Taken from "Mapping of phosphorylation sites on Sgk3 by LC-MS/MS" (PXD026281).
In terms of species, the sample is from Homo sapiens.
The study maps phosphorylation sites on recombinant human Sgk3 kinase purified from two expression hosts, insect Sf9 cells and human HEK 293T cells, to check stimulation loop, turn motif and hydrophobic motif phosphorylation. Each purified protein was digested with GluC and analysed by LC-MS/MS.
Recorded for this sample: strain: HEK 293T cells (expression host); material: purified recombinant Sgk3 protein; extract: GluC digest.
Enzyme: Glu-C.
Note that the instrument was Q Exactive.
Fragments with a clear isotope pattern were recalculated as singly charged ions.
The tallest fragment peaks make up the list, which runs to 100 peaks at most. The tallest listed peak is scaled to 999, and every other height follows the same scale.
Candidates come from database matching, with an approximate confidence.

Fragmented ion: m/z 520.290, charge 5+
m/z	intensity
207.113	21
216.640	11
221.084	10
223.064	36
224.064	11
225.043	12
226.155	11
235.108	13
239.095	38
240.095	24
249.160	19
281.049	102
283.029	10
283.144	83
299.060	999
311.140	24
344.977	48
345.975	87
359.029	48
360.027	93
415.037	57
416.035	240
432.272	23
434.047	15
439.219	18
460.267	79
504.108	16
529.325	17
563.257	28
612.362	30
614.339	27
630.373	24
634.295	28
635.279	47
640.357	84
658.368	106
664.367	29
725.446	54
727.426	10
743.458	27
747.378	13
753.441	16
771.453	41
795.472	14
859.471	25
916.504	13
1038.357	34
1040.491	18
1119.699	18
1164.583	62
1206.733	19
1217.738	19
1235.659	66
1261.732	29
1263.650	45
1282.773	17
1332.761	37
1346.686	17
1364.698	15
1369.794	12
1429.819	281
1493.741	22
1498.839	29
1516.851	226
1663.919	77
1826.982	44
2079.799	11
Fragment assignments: 432.27 a4+ | 439.22 y3+ | 460.27 b4+ | 630.37 a6+ | 640.36 b6-H2O+ | 658.37 b6+ | 664.37 y5+ | 743.46 a7+ | 753.44 b7-H2O+ | 771.45 b7+ | 916.50 b8-H2O+ | 1261.73 y10+ | 1332.76 y11+ | 1429.82 y12+ | 1498.84 y13-H2O+ | 1516.85 y13+ | 1663.92 y14+ | 1826.98 y15+
ID: VRGFPTIYFSPANKKLNPKKYE, probability 90%
Monoisotopic mass: 2596.4166 Da
Explained intensity: 31%
Bond coverage: 10 of 21
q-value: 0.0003
From protein: Protein disulfide-isomerase A3 (PDIA3, P30101)
Residues: 447-468
Taxon: Homo sapiens